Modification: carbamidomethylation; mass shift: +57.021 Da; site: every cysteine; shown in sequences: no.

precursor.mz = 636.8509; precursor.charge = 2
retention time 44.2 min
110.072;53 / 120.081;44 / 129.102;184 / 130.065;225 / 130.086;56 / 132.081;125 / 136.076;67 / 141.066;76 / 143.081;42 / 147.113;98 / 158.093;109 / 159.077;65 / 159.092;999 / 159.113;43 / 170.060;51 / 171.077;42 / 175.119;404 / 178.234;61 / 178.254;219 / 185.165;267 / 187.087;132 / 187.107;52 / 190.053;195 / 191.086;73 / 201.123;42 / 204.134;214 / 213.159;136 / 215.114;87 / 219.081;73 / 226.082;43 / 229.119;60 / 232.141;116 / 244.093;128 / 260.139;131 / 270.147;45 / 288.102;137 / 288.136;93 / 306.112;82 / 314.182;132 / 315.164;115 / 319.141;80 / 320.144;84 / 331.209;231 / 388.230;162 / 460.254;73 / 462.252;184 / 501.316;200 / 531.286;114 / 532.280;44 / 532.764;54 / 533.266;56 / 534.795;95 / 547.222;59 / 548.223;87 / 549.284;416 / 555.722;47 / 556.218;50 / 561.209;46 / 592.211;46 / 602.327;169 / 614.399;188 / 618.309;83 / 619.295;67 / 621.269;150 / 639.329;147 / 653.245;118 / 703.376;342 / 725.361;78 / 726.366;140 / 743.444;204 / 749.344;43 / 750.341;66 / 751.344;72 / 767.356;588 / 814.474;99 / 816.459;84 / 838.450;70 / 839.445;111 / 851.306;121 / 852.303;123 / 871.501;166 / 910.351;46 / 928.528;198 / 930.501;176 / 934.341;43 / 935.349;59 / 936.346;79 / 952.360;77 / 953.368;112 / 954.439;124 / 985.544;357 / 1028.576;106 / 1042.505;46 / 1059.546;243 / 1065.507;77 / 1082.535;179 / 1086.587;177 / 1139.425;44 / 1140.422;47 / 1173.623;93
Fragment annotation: 175.12 -> y1 +R, 388.23 -> y4 +AAA, 501.32 -> y5 +I, 614.40 -> y6 +L, 743.44 -> y7 +E, 814.47 -> y8 +A, 871.50 -> y9 +G, 928.53 -> y10 +G, 985.54 -> y11 +G, 1086.59 -> y12 +T, 1173.62 -> y13 +S, 187.11 -> b2 +VS, 158.09 -> y1-NH3, 534.80 -> y12-H2O++, 270.15 -> b3-H2O, 159.11 -> a2
Proposed peptide: VSTGGGAELIAAAR (confidence 99%)
Modified residues: none; Error: +3.0 ppm; Matched intensity: 20%; Backbone bonds with an ion: 11 of 13; Termini: one end was not made by the enzyme

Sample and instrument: Material from Moorella thermoacetica ATCC 39073 was analysed. The protease here was trypsin. Instrument = Orbitrap Fusion Lumos; fragmentation = HCD.